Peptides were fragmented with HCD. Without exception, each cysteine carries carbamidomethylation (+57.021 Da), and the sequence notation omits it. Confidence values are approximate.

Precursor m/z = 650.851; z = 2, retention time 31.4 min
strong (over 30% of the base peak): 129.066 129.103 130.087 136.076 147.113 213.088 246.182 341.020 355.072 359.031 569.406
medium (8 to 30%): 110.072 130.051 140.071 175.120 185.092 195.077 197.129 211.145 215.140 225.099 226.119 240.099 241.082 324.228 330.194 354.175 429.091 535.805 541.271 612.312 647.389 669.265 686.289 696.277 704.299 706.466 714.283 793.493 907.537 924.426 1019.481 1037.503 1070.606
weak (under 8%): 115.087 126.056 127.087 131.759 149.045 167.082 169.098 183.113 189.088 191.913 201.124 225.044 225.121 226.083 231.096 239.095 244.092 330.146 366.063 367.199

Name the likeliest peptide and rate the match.
ETYNSHPLLVK, probability 0.99

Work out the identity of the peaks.
110.072 imm(H)
129.103 y1-H2O
130.087 y1-NH3
136.076 imm(Y)
147.113 y1
213.088 b2-H2O
231.096 b2
246.182 y2
324.228 internal PLL
535.805 y9²⁺
569.406 y5
706.466 y6
714.283 b6-H2O
793.493 y7
907.537 y8
924.426 b8-H2O
1037.503 b9-H2O
1070.606 y9